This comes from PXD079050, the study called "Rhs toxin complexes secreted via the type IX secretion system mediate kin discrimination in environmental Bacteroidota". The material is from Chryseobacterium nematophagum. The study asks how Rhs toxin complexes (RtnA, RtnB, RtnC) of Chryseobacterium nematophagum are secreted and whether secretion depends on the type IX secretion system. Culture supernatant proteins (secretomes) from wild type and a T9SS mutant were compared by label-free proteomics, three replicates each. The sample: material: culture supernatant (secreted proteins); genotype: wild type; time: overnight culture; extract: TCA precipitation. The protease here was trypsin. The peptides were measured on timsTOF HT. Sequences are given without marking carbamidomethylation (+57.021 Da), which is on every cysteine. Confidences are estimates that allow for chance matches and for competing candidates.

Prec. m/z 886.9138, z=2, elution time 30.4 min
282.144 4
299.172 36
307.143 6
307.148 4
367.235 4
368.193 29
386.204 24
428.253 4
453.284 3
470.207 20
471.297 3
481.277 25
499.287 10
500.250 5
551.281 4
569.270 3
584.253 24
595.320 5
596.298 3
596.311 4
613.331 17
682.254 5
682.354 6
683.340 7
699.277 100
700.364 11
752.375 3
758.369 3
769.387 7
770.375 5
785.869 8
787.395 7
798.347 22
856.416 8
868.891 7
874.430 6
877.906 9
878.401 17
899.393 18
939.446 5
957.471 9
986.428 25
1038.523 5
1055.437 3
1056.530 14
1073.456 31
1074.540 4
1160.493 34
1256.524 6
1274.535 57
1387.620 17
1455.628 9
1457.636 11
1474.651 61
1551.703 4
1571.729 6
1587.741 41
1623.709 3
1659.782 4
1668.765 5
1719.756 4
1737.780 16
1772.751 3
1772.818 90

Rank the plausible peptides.
NAISLNSSSTVN(deam)NYCK
Confidence: 90%
Alternative assignments: NAISLNSSSTVNN(deam)YCK (confidence 10%)

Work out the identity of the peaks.
y5 = 699.277, prec = 1772.818, y13 = 1474.651, y11 = 1274.535, y14 = 1587.741, b3 = 299.172, y10 = 1160.493, y9 = 1073.456, b4-H2O = 368.193, y8 = 986.428, b5-H2O = 481.277, b4 = 386.204, y4 = 584.253, y6 = 798.347, y3 = 470.207, y7 = 899.393, y12 = 1387.620, b6 = 613.331, prec-NH3^2+ = 878.401, b11-H2O = 1056.530, b7 = 700.364, y13-NH3 = 1457.636, b5 = 499.287, b10-H2O = 957.471, prec-H2O^2+ = 877.906, b9-H2O = 856.416, b7-NH3 = 683.340, b8-H2O = 769.387, b8 = 787.395, b7-H2O = 682.354, y2 = 307.143, b9 = 874.430, y11-H2O = 1256.524, y5-NH3 = 682.254, b6-H2O = 595.320, b8-NH3 = 770.375, b3-NH3 = 282.144, ISLN internal = 428.253, b11 = 1074.540, a5 = 471.297

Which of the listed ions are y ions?
y2, y3, y4, y5, y6, y7, y8, y9, y10, y11, y12, y13 and y14.

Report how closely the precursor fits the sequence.
Calculated m/z: 886.9096; error: +4.7 ppm.

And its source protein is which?
Uncharacterized protein (D1631_05000, A0A3M7TE44), residues 252 to 267; it is shared, with other genes numbering 1.